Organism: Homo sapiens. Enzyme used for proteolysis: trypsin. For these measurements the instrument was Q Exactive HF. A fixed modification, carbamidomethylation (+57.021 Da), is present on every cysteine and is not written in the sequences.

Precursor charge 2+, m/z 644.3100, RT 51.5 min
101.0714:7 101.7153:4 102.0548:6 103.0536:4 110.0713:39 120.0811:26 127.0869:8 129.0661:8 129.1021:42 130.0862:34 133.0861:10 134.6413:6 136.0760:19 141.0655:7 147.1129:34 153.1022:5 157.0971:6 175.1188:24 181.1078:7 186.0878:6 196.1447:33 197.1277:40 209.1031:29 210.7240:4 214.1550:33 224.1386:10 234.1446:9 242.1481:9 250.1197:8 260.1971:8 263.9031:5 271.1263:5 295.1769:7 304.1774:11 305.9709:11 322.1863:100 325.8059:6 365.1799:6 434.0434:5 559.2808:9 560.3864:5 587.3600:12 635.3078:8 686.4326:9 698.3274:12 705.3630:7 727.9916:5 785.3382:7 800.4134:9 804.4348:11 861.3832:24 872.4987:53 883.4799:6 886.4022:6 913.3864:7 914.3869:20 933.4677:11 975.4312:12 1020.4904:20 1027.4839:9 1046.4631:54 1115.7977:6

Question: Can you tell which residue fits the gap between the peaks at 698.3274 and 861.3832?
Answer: Subtraction gives 163.0558, which matches the residue mass of tyrosine (Y) (163.0633).

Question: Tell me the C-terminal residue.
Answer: The residue is arginine (R).

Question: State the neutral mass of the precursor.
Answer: Take the m/z, subtract 1.00728, multiply what remains by 2, and you get 1286.605 Da.

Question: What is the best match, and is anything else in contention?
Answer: QLANYNFDFR
Match probability: 99%

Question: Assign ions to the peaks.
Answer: y1 (175.1188); y2 (322.1863); y5 (698.3274); y6 (861.3832); y7 (975.4312); y8 (1046.4631); b2 (242.1481); y2-H2O (304.1774); b2-H2O (224.1386); b3-H2O (295.1769); a1 (101.0714); a2 (214.1550); precursor-H2O++ (635.3078); imm(F) (120.0811); imm(Y) (136.0760)

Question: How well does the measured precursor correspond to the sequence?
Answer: Theory gives m/z 644.3095; the error is then +0.8 ppm.

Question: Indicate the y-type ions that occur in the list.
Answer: y1, y2, y5, y6, y7 and y8.

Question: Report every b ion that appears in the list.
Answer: b2.

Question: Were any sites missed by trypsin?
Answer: No missed cleavages.